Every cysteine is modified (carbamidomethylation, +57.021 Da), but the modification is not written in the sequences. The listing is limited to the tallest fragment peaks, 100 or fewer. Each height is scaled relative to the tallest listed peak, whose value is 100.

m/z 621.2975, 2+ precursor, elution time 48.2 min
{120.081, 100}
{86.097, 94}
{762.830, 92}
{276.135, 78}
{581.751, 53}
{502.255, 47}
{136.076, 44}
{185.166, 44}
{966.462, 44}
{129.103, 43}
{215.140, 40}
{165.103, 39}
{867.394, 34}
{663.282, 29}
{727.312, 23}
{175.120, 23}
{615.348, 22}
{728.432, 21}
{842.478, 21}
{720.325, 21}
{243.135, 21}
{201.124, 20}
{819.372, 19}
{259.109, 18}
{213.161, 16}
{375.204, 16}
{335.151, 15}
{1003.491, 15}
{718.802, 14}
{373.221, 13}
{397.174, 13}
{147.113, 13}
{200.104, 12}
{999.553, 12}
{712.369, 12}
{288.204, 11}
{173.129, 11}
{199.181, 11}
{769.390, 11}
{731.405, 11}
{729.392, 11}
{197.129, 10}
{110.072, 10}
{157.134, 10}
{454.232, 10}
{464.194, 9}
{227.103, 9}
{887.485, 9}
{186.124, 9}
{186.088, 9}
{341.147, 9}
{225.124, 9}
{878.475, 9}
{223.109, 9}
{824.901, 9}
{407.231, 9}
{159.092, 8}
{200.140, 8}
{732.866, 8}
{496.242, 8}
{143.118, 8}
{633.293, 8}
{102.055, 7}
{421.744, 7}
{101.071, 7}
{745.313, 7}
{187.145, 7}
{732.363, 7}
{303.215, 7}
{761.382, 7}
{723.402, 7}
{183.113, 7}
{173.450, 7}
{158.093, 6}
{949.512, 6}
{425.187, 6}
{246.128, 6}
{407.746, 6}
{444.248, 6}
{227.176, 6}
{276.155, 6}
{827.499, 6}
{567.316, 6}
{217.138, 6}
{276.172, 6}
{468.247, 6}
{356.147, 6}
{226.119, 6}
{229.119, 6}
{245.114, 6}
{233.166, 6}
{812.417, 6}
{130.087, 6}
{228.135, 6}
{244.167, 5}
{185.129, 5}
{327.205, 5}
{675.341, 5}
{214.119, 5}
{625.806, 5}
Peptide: FQVFSMPEEK
Assignment confidence: almost certain
PTMs: none
Explained intensity: 28%
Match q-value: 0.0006
Precursor neutral mass: 1240.580 Da
Marked peaks:
ion	m/z
F immonium	120.081
b2	276.135
y4	502.255
y8	966.462
y1-H2O	129.103
y7	867.394
y6	720.325
b2-NH3	259.109
b3	375.204
y1	147.113
y5	633.293
E immonium	102.055
Q immonium	101.071
y2	276.155
int PEE	356.147
y1-NH3	130.087
Probable co-eluting peptide: FKLPENLIAQYPSENRDECR, 4+, precursor 620.56. Ions: y1 175.120, b2 276.172, y2 335.151, y3 464.194, b5 615.348, b6 729.392, b7 842.478

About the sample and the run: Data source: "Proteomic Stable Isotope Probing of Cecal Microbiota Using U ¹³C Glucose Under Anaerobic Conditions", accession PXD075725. The digestion used trypsin. Fragmentation: HCD; instrument: Orbitrap Fusion Lumos.